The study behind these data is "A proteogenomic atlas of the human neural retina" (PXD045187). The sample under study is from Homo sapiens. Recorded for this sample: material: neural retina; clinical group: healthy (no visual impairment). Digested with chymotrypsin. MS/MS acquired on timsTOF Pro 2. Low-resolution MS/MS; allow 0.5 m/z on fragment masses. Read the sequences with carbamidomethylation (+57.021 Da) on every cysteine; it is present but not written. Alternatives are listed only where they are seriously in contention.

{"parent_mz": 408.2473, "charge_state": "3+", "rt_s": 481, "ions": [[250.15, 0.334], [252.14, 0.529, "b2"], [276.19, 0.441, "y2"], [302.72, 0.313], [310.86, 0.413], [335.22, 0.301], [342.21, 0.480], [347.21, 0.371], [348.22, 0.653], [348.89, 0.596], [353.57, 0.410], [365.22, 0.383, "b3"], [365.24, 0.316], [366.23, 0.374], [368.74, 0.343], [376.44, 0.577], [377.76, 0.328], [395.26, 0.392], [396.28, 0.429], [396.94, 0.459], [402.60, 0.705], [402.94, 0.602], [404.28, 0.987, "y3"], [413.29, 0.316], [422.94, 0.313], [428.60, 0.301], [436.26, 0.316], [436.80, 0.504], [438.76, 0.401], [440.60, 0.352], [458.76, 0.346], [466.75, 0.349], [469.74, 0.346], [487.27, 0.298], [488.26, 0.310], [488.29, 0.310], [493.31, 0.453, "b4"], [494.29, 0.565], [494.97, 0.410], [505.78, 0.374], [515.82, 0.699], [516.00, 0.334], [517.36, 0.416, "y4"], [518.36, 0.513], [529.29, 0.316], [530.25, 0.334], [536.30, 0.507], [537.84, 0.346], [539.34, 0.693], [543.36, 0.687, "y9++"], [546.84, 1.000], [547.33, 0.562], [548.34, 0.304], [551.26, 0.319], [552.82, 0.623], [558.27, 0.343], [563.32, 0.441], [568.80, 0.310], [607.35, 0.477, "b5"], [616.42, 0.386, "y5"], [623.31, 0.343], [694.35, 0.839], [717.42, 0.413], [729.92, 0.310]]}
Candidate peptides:
1. HNLKNVIKEK: near certain
Modified residues: none | Monoisotopic mass: 1221.7194 Da | Intensity explained: 17% | Bond coverage: 8 of 9 | Protein match: Alpha-enolase (ENO1, P06733) | Protein positions: 190-199 | Species: Homo sapiens | Measured neutral mass: 1221.720 Da | Cleavage: one end was not made by the enzyme | Order taken from the database: E9-K10